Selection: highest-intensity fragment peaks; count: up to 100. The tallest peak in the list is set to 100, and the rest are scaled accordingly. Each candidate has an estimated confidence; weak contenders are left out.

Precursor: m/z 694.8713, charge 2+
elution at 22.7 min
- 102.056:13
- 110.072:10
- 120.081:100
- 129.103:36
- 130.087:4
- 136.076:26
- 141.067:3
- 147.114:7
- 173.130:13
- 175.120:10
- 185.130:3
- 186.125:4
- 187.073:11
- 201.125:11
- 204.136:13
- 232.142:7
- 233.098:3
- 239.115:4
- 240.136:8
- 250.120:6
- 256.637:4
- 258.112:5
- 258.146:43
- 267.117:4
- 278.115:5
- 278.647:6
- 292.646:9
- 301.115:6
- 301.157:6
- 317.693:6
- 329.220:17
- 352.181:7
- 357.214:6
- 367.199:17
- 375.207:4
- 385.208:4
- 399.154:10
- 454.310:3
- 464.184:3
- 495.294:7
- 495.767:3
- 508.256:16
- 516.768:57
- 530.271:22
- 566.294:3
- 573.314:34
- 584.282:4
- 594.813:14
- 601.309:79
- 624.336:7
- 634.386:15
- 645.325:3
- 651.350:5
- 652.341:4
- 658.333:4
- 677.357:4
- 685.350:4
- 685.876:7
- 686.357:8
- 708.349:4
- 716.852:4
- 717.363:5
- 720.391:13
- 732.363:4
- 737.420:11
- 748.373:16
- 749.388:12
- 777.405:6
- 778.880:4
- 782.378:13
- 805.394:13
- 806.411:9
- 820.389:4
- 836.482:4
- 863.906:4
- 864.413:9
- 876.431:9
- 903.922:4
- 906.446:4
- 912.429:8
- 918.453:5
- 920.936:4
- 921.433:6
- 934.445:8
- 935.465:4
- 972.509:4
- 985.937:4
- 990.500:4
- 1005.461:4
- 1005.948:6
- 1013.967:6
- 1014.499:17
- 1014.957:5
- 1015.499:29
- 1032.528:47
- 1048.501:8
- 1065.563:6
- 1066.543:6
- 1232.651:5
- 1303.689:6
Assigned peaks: F immonium at 120.08, y9²⁺ at 516.77, y9 at 1032.53, b3 at 258.15, y9-NH3 at 1015.50, a4 at 329.22, y9-NH3²⁺ at 508.26, y5 at 634.39, y11²⁺ at 594.81, E immonium at 102.06, a2 at 173.13, b2 at 201.13, int. PGED at 399.15, y1 at 175.12, parent-NH3²⁺ at 686.36, b3-H2O at 240.14, y2 at 232.14, b4 at 357.21, y8-NH3 at 918.45, y12²⁺ at 651.35, y6²⁺ at 375.21, y8 at 935.47
Proposed sequence: SLGVPGEDVFRGR
Conf.: 99%
Mods: none; Molecular formula: C60H97N19O19; Precursor error: +5.2 ppm; Intensity explained: 40%; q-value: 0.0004; Protein: Thioredoxin reductase (DEACI_2540, A0A8S0X5R1); Order not fixed by the main ion series: G6-E7, V9-R11
Another precursor seems to contribute: SRATNAFGENYMETHNDVLEKYGK, 4+, precursor 694.33. Ions: y1 at 147.11, y2 at 204.14, y3 at 367.20, y4 at 495.29, b5 at 530.27, b6 at 601.31, y5 at 624.34, y6 at 737.42, b7 at 748.37, b8 at 805.39, b9 at 934.45, y9 at 1065.56

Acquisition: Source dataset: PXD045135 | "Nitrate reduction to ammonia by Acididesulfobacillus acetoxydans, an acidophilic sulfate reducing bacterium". Taxonomy: Acididesulfobacillus acetoxydans. The sample: strain: DSM 29876; material: cells; medium: anoxic basal medium with glycerol and yeast extract; time: mid-exponential phase; treatment: nitrate as electron acceptor (20 mM nitrate). Digestion protease: trypsin. Precursors were fragmented using HCD; instrument: Orbitrap Exploris 480.